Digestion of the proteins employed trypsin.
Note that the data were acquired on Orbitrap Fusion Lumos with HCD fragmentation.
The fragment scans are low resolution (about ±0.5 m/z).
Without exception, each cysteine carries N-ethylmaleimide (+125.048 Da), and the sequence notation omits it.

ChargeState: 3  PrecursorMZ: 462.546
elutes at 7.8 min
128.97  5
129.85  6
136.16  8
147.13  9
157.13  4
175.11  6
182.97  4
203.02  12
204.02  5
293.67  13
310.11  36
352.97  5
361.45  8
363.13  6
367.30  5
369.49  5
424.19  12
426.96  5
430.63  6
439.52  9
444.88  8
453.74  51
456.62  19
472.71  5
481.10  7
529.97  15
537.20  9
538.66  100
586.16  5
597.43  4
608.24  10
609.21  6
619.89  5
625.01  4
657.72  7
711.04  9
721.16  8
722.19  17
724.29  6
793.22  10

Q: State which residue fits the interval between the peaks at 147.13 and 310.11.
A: Observed 162.98, residue mass 163.06, matched to tyrosine (Y).

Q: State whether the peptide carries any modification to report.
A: No modification to report.

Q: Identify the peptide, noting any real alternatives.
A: HRYEFNNDYK
Confidence: confident

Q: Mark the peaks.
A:
ion	m/z
y1	147.13
y2	310.11
y9²⁺	625.01
b4	586.16
b4²⁺	293.67
b5²⁺	367.30
b6²⁺	424.19
b7²⁺	481.10
b8²⁺	538.66
y1-H2O	128.97
b8-H2O²⁺	529.97
Imm-Y	136.16